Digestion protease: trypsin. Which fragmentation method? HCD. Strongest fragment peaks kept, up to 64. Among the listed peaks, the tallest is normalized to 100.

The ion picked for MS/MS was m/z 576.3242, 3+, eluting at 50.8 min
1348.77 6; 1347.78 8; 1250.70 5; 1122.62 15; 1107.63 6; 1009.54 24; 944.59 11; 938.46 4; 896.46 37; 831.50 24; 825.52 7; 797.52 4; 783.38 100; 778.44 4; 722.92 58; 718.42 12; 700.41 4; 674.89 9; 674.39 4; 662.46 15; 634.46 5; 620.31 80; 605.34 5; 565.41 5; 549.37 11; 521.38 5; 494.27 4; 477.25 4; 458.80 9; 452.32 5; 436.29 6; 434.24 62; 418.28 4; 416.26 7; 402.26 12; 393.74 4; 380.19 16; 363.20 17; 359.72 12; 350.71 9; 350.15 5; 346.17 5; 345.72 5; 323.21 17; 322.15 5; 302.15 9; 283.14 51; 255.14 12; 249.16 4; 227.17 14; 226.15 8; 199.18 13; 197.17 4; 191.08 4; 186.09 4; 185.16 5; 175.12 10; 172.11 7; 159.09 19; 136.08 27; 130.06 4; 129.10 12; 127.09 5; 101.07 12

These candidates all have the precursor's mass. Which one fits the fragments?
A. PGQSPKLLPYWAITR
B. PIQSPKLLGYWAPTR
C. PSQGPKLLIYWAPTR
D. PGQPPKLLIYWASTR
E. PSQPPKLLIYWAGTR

D (PGQPPKLLIYWASTR). Matching b and y ions: 3 for A, 1 for B, 1 for C, 20 for D and 1 for E.

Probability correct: 99%
Fragment matches:
101.07 → Q immonium
127.09 → a2
136.08 → Y immonium
159.09 → W immonium
175.12 → y1
186.09 → internal GQ
199.18 → internal LL-CO
226.15 → internal PK
227.17 → internal LL
255.14 → a3
283.14 → b3
302.15 → y5-NH3^2+
322.15 → internal YW-CO
323.21 → internal PPK
346.17 → y3-NH3
350.15 → internal YW
350.71 → b7-H2O^2+
359.72 → b7^2+
363.20 → y3
380.19 → b4
416.26 → b8^2+
434.24 → y4
436.29 → internal PPKL
452.32 → internal PKLL
477.25 → b5
549.37 → internal PPKLL
565.41 → internal PKLLI
605.34 → b6
620.31 → y5
662.46 → internal PPKLLI
674.39 → y11^2+
700.41 → b7-H2O
718.42 → b7
722.92 → y12^2+
778.44 → y13-NH3^2+
783.38 → y6
831.50 → b8
896.46 → y7
944.59 → b9
1009.54 → y8
1122.62 → y9
1347.78 → y11